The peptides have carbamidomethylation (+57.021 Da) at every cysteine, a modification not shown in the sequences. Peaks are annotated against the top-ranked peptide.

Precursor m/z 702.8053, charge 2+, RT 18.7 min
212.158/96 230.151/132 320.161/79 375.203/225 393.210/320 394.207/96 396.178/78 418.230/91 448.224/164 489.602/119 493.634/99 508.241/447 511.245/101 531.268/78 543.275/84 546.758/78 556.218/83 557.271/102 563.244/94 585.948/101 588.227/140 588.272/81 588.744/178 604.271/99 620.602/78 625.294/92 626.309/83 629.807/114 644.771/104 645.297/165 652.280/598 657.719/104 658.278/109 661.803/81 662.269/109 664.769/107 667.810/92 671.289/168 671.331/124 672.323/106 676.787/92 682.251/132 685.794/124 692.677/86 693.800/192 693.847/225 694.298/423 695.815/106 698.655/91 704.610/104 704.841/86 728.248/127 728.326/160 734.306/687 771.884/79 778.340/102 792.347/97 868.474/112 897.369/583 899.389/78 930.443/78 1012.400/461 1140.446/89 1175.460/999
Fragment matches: 448.224 -> y3+; 563.244 -> y4+; 734.306 -> y6+; 897.369 -> y7+; 1012.400 -> y8+; 1175.460 -> y9+; 588.227 -> y9++; 652.280 -> y10++; 230.151 -> b2+; 393.210 -> b3+; 508.241 -> b4+; 728.326 -> b6+; 375.203 -> b3-H2O+; 693.800 -> precursor-H2O++; 694.298 -> precursor-NH3++
Proposed sequence: TKYDYGNDWDK
Certainty: 99%
Monoisotopic mass: 1403.5994 Da
Bond coverage: 8 of 10
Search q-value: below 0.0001
Measured neutral mass: 1403.596 Da

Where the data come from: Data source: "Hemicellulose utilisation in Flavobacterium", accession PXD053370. Origin (species): Flavobacterium sp. F52. Sample details: strain: DSM2064 (UW101); material: whole cells; medium: minimal A medium with xyloglucan. The digesting enzyme was trypsin. Tandem mass spectra were obtained on Orbitrap Fusion.